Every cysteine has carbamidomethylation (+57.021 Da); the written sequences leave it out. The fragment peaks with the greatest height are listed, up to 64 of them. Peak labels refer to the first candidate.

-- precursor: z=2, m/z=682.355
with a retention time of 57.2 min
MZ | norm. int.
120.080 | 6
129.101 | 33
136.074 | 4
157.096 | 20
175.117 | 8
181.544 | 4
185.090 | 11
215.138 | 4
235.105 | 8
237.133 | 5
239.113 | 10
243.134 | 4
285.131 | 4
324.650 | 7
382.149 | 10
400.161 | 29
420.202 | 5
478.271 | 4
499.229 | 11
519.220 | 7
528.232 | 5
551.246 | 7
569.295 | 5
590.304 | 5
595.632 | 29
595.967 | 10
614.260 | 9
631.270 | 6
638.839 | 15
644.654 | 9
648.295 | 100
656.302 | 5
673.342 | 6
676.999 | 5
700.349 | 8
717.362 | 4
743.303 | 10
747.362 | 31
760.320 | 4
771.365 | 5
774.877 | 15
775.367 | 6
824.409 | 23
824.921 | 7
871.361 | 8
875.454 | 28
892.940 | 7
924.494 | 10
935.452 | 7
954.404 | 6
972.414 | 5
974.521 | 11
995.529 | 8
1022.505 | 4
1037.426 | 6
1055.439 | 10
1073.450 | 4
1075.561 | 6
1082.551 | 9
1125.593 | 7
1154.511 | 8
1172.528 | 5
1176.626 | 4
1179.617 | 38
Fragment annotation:
  1179.617 y11
  157.096 a2
  638.839 y12^2+
  185.090 b2
  924.494 y8
  1082.551 y10
  175.117 y1
  995.529 y9
  673.342 parent-H2O^2+
  590.304 y11^2+
  136.074 immonium Y
Best candidate: SPPSAGYLVMVSR
Confidence: confident
PTMs: none; Chemical formula: C60H98N16O18S; Share of listed intensity explained: 19%; Backbone bonds with an ion: 6 of 12; From protein: Chondroitin sulfate proteoglycan 4 (CSPG4, Q6UVK1); Location: 1280-1292; Protein's organism: Homo sapiens; Observed mass: 1362.695 Da
Probably mixed in: DFHVDEQTTVKVPMMNR, charge 3, m/z 683.00; its peaks: b3 400.161, y3 420.202, b4 499.229, y5 648.295, y6 747.362, y7 875.454, y8 974.521, b9 1073.450, y9 1075.561

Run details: The sample under study is from Homo sapiens. The peptides result from digestion with trypsin. Instrument: Orbitrap Eclipse; fragmentation: HCD.